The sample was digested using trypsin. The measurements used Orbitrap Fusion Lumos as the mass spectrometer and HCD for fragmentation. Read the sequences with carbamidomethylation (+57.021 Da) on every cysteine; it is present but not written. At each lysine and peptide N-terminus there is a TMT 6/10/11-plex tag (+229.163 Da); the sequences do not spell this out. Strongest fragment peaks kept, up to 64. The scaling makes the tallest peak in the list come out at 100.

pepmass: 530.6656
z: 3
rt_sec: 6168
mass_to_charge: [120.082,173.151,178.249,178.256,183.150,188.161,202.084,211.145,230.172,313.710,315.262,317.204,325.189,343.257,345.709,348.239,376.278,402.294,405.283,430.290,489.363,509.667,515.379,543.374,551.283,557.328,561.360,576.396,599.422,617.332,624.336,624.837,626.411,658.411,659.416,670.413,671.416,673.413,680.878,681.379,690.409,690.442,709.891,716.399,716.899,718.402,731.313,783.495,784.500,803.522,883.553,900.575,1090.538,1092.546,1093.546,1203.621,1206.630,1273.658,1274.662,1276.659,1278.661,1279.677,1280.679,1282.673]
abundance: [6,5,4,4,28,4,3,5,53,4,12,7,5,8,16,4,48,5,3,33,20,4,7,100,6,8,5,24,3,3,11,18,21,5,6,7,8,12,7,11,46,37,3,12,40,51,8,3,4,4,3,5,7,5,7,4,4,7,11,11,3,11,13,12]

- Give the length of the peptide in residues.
  The peptide has 10 residues.

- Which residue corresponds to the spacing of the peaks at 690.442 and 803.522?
  Observed 113.080, residue mass 113.084, matched to leucine or isoleucine (L/I).

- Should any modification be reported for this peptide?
  Yes, the peptide has oxidation on M4.

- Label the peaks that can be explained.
  183.150 [internal-PL-CO], 202.084 [internal-NS], 211.145 [internal-PL], 230.172 [whole tag], 317.204 [b1], 325.189 [internal-PLN], 376.278 [y1], 402.294 [a2], 430.290 [b2], 489.363 [y2], 515.379 [a3], 543.374 [b3], 576.396 [y3], 626.411 [b4-CH4SO], 673.413 [y4-NH3], 690.409 [b4], 690.442 [y4], 803.522 [y5], 883.553 [y6-NH3], 900.575 [y6]

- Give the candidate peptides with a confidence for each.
  SLLM[Oxidation]PLNSLK, 0.99